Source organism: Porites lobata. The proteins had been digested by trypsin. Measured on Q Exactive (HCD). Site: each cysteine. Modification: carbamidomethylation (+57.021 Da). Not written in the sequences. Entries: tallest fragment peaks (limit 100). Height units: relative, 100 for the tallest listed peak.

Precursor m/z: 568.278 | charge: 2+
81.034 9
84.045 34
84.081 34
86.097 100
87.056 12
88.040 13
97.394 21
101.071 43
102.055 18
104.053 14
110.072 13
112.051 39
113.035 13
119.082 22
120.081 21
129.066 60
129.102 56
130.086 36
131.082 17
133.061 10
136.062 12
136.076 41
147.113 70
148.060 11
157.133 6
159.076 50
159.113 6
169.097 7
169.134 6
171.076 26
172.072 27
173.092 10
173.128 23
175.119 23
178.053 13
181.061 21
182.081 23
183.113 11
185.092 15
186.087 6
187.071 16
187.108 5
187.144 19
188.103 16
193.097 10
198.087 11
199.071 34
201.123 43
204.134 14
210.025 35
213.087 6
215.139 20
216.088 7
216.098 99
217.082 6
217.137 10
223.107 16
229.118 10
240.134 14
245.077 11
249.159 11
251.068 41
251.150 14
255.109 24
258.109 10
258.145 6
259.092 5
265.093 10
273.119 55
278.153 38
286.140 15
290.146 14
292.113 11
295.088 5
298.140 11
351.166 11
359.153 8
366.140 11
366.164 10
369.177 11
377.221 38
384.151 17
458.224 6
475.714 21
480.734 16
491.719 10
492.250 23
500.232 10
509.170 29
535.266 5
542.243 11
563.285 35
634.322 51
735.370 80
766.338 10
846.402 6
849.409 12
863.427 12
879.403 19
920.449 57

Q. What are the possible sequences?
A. TNGQTAADVMK (prob. 90%)

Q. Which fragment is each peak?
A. 216.098 [b(2)] | 735.370 [y(7)] | 147.113 [y(1)] | 920.449 [y(9)] | 129.102 [y(1)-H2O] | 273.119 [b(3)] | 634.322 [y(6)] | 101.071 [imm(Q)] | 278.153 [y(2)] | 377.221 [y(3)] | 130.086 [y(1)-NH3] | 563.285 [y(5)] | 199.071 [b(2)-NH3] | 84.045 [imm(Q-NH3)] | 84.081 [imm(K-NH3)] | 255.109 [b(3)-H2O] | 492.250 [y(4)] | 384.151 [b(4)-NH3] | 188.103 [a(2)] | 286.140 [internal-ADV] | 104.053 [imm(M)] | 88.040 [imm(D)] | 87.056 [imm(N)] | 863.427 [y(8)] | 198.087 [b(2)-H2O] | 258.109 [internal-AAD] | 359.153 [internal-TAAD] | 846.402 [y(8)-NH3]

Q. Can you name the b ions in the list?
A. b2 and b3.